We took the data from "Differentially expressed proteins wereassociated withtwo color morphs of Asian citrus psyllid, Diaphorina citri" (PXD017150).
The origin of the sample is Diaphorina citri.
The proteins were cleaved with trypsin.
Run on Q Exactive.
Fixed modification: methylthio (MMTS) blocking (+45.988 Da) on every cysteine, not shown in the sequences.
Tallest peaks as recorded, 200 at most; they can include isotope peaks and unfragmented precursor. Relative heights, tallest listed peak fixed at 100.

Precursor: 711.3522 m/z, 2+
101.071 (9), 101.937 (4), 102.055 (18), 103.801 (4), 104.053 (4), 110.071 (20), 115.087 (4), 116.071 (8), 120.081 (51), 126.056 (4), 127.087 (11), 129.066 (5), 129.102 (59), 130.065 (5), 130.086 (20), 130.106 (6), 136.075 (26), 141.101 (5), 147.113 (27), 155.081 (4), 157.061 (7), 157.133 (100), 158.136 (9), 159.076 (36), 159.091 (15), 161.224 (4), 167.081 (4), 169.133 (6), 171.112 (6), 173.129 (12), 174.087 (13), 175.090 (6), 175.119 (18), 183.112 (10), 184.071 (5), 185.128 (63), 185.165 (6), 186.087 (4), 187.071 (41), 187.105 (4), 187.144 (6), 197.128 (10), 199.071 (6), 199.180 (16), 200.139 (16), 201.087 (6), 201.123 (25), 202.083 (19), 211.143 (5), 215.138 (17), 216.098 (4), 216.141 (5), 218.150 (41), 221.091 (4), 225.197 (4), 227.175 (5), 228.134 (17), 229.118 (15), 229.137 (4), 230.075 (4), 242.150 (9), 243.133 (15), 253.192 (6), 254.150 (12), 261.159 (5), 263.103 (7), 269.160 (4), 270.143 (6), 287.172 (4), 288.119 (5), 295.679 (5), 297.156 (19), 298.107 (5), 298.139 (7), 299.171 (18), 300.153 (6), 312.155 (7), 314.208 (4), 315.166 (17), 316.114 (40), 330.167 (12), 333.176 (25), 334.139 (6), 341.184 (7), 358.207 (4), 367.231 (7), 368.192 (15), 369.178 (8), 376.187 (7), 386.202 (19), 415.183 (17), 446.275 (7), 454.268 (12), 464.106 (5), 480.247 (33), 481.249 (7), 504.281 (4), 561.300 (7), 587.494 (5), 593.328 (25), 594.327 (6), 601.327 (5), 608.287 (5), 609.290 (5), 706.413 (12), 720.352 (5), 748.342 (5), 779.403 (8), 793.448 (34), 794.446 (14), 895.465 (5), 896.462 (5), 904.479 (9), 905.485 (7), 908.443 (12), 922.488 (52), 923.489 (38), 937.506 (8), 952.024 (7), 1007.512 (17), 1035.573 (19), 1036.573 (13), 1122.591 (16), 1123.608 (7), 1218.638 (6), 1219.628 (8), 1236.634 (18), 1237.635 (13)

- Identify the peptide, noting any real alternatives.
  DAEVVEAFDWIK, probability 0.99

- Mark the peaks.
  147.113 -> y(1); 446.275 -> y(3); 561.300 -> y(4); 779.403 -> y(6); 908.443 -> y(7); 1007.512 -> y(8); 187.071 -> b(2); 316.114 -> b(3); 415.183 -> b(4); 129.102 -> y(1)-H2O; 130.086 -> y(1)-NH3; 298.107 -> b(3)-H2O; 159.076 -> a(2); 288.119 -> a(3); 300.153 -> int. AEV; 334.139 -> int. AFD; 102.055 -> imm. E; 120.081 -> imm. F; 159.091 -> imm. W; 130.106 -> y(1)-H2O iso1
Probably co-isolated: ALNSLESLLFDAK (2+, m/z 710.89): 185.128 -> b(2); 218.150 -> y(2); 299.171 -> b(3); 333.176 -> y(3); 386.202 -> b(4); 480.247 -> y(4); 593.328 -> y(5); 706.413 -> y(6); 793.448 -> y(7); 922.488 -> y(8); 1035.573 -> y(9)